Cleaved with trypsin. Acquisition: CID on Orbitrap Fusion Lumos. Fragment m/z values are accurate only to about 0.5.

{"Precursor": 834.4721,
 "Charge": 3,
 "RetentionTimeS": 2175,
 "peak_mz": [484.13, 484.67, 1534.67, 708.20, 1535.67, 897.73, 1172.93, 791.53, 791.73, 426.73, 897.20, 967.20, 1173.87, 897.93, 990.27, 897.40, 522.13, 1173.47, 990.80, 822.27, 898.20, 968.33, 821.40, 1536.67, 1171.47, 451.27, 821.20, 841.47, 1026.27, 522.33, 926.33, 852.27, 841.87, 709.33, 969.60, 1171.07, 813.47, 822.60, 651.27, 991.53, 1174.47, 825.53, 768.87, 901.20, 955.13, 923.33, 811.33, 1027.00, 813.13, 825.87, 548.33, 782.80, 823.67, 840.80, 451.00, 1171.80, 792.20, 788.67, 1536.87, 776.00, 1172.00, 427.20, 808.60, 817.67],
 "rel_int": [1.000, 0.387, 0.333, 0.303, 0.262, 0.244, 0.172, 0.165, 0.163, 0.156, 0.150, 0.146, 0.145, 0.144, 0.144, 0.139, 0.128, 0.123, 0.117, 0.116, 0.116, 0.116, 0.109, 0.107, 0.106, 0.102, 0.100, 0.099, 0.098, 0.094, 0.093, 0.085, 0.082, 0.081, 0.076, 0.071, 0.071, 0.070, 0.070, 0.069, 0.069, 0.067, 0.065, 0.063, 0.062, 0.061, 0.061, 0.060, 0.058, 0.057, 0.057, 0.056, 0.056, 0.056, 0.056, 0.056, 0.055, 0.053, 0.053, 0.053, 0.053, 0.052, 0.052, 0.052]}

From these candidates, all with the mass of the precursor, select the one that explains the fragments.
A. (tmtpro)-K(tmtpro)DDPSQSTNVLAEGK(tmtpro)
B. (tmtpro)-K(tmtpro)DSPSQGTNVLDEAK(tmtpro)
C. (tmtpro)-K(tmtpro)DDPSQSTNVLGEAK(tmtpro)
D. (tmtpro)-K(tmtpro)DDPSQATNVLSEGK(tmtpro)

Choice C, (tmtpro)-K(tmtpro)DDPSQSTNVLGEAK(tmtpro).

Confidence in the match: near certain
Labelled peaks: b2++ 426.73, y1 451.27, b3++ 484.13, y2 522.13, y3 651.27, y4 708.20, b9++ 791.53, y5 821.40, y13++ 825.53, b10++ 840.80, b2 852.27, b11++ 897.73, b12++ 926.33, b13++ 990.27, b14++ 1026.27, y12 1534.67, y12 13C 1535.67